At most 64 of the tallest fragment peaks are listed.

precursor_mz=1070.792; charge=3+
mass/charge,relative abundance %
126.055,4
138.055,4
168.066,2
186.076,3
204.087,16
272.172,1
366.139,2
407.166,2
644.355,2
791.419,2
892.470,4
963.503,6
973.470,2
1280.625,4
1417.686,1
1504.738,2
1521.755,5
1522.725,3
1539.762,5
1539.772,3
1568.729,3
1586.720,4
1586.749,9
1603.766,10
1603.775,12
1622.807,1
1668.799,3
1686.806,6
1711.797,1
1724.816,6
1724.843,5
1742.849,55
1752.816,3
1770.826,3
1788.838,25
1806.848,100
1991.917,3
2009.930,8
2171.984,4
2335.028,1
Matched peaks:
272.172 → y2+
644.355 → y5+
791.419 → y6+
892.470 → y7+
963.503 → y8+
138.055 → oxonium HexNAc fragment
168.066 → oxonium HexNAc-2H2O
186.076 → oxonium HexNAc-H2O
204.087 → oxonium HexNAc
366.139 → oxonium HexHexNAc
1603.775 → Y0+
1806.848 → Y1+
2009.930 → Y2+
2171.984 → Y3+
Proposed sequence: EM[+15.9949]LHNATFC[+57.0215]LVPR plus an N-glycan near 1607 Da; its composition is open (prob. 90%)

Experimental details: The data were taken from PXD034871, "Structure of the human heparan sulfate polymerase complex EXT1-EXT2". The sample originates from Homo sapiens. Experimental condition: strain: FreeStyle 293-F; material: purified recombinant protein complex (EXT1-EXT2); genotype: co-expression of N-terminally truncated EXT1 and EXT2 (His-tagged, secreted); extract: in-gel trypsin digest. Digestion of the proteins employed trypsin. Mass spectrometer used: Q Exactive.